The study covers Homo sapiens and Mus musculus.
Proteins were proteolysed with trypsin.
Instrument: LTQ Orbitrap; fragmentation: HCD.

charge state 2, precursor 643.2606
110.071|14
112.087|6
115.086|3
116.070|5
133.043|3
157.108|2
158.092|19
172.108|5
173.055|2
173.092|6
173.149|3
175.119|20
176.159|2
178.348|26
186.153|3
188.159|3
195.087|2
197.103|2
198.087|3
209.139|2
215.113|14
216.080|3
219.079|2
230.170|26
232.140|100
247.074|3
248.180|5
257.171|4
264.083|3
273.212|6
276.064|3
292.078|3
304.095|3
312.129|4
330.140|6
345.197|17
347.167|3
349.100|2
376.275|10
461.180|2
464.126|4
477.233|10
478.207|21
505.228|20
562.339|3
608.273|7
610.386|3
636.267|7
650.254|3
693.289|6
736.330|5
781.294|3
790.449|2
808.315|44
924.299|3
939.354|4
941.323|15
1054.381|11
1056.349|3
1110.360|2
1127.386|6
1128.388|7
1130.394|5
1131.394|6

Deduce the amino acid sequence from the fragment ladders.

With a charge of 2+, the precursor at m/z 643.2606 amounts to 1284.507 Da as a neutral molecule.

y fragments, read from the C-terminus, starting with one water and one proton (19.018):
y1 175.119: +156.101 = R
y2 232.140: +57.021 = G
y3 347.167: +115.027 = D
y4 478.207: +131.040 = M
y6 650.254: +172.047 = possibly D + G
y7 781.294: +131.040 = M
y8 941.323: +160.029 = C(+57.02)
What is left from the last y ion to MH+: 344.19 = D with the terminal +229.16

b ladder (N-terminus first), start = proton (1.007):
b1 345.197: +344.190 = D with the terminal +229.16
b2 505.228: +160.031 = C(+57.02)
b3 636.267: +131.039 = M
b4 693.289: +57.022 = G
b5 808.315: +115.026 = D
b6 939.354: +131.039 = M
b7 1054.381: +115.027 = D
Difference between MH+ less water and the last b ion: 213.12 = possibly G + R, or N + V

(tmt)-DC(cam)MGDMDGR matches; calculated mass 1284.510 Da.

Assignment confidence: almost certain
Assignments: y1+ 175.12; y2+ 232.14; y3+ 347.17; y4+ 478.21; y6+ 650.25; y7+ 781.29; y8+ 941.32; b1+ 345.20; b2+ 505.23; b3+ 636.27; b4+ 693.29; b5+ 808.32; b6+ 939.35; b7+ 1054.38; y1-H2O+ 157.11; y1-NH3+ 158.09; y2-NH3+ 215.11; y3-NH3+ 330.14; y4-NH3+ 461.18; y8-NH3+ 924.30; a2+ 477.23; a3+ 608.27; GD internal 173.06; DM-CO internal 219.08; DM internal 247.07; C(cam)M-CO internal 264.08; C(cam)M internal 292.08; MGD internal 304.10; C(cam)MG internal 349.10; C(cam)MGD internal 464.13; immonium R-NH3 112.09; immonium C(cam) 133.04; intact tag 230.17